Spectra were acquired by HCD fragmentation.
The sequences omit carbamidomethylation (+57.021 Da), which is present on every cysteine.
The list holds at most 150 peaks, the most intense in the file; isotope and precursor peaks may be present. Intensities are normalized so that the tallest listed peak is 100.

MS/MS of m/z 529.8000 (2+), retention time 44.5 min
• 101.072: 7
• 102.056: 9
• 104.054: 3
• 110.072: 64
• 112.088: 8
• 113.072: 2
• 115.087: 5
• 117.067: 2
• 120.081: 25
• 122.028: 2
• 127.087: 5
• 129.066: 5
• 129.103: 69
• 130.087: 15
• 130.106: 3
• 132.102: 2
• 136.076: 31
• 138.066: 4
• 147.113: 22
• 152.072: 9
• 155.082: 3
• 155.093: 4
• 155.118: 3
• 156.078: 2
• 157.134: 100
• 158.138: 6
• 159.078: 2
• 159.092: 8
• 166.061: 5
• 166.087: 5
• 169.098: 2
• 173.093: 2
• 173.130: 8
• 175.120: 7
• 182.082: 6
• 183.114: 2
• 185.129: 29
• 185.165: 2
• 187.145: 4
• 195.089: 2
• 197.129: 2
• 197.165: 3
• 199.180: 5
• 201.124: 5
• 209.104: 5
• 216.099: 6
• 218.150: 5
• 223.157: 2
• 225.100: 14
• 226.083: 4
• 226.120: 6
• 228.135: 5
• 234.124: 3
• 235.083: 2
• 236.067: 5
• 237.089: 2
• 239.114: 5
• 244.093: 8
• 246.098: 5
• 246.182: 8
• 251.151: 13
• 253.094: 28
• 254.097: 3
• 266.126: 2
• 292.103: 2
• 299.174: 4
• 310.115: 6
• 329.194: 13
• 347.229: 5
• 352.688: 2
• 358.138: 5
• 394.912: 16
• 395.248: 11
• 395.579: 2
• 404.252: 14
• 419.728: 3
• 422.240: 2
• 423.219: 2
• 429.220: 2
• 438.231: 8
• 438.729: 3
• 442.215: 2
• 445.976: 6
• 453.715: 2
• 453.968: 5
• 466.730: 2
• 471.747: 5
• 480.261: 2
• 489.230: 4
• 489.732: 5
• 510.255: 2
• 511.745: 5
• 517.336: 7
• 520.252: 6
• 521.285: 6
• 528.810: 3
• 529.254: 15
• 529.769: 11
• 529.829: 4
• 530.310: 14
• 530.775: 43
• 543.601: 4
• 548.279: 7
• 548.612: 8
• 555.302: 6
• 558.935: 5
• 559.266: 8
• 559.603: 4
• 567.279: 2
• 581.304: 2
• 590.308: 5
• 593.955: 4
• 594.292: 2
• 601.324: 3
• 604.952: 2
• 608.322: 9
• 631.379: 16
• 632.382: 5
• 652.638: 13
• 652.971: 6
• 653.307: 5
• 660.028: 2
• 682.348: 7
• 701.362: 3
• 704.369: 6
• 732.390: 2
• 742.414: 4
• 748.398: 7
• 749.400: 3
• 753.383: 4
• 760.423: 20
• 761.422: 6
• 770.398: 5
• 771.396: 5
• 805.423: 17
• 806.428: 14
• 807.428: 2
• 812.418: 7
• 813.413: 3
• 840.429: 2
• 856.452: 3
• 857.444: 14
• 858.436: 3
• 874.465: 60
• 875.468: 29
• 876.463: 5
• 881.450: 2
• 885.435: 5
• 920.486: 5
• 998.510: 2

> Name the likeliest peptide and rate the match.
ALNENLGTVK
Match confidence: 90%

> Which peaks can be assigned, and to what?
[(147.113, "y1+"), (246.182, "y2+"), (347.229, "y3+"), (404.252, "y4+"), (517.336, "y5+"), (631.379, "y6+"), (760.423, "y7+"), (874.465, "y8+"), (185.129, "b2+"), (299.174, "b3+"), (129.103, "y1-H2O+"), (130.087, "y1-NH3+"), (742.414, "y7-H2O+"), (856.452, "y8-H2O+"), (857.444, "y8-NH3+"), (429.220, "y8-NH3++"), (157.134, "a2+"), (521.285, "prec-NH3++"), (358.138, "internal NEN"), (102.056, "immonium E"), (130.106, "y1-H2O+ isotope"), (158.138, "a2+ isotope"), (632.382, "y6+ isotope"), (761.422, "y7+ isotope"), (875.468, "y8+ isotope")]